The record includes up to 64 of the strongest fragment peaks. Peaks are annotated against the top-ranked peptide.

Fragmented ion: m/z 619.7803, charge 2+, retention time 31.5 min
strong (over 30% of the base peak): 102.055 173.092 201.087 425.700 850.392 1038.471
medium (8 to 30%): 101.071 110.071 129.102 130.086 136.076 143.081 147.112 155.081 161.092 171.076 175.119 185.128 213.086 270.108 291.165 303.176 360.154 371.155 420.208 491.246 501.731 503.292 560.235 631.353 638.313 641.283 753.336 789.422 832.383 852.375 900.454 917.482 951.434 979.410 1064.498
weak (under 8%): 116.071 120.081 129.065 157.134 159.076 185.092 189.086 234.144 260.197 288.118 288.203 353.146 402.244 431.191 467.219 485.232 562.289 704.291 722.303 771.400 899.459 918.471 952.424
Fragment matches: 147.112 [y1 +K] | 234.144 [y2 +S] | 291.165 [y3 +G] | 420.208 [y4 +E] | 491.246 [y5 +A] | 638.313 [y6 +F] | 753.336 [y7 +D] | 850.392 [y8 +P] | 425.700 [y8++] | 951.434 [y9 +T] | 1038.471 [y10 +S] | 201.087 [b2 +AE] | 288.118 [b3 +S] | 129.102 [y1-H2O] | 130.086 [y1-NH3] | 832.383 [y8-H2O] | 467.219 [y9-H2O++] | 270.108 [b3-H2O] | 371.155 [b4-H2O] | 173.092 [a2] | 161.092 [int ST-CO] | 171.076 [int ST-H2O] | 185.092 [int PD-CO] | 189.086 [int ST] | 213.086 [int PD] | 360.154 [int PDF] | 431.191 [int PDFA] | 560.235 [int PDFAE] | 102.055 [immonium E] | 120.081 [immonium F]
Match: AESTPDFAEGSK (high, 99%)
Formula: C52H79N13O22
Mass error: -0.2 ppm
Share of listed intensity explained: 67%
Bond coverage: 10 of 11
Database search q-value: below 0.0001
From protein: COP9 signalosome complex subunit 1b (CSN1b, Q9VVU5)
Position in protein: 257-268
Species: Drosophila melanogaster
Observed mass: 1237.546 Da
Order not fixed by the main ion series: A1-E2

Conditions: The biological material was derived from Drosophila melanogaster. Peptides were produced with trypsin as the protease. Recorded with HCD fragmentation (instrument: Q Exactive).